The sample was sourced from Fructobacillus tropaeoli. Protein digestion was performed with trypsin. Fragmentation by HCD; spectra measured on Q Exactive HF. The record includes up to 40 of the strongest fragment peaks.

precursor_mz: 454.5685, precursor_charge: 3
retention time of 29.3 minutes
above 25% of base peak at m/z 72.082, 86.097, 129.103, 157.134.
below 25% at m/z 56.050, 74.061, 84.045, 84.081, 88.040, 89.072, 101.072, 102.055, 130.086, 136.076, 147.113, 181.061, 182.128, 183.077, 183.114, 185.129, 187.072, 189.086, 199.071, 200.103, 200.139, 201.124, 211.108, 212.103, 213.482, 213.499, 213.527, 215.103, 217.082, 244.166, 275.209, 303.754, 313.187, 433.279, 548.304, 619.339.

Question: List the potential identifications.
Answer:
1. LAQVDTDADSAKK (0.99)

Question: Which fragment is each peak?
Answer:
72.082 Imm-V
74.061 y1++
84.045 Imm-Q-NH3
84.081 Imm-K-NH3
86.097 Imm-L/I
88.040 Imm-D
101.072 Imm-Q
129.103 y1-H2O
130.086 y1-NH3
147.113 y1
157.134 a2
185.129 b2
187.072 internal DA
189.086 internal DT-CO
199.071 internal DT-H2O
200.103 internal AQ
200.139 internal AK
215.103 internal VD
217.082 internal DT
275.209 y2
313.187 b3
433.279 y4
548.304 y5
619.339 y6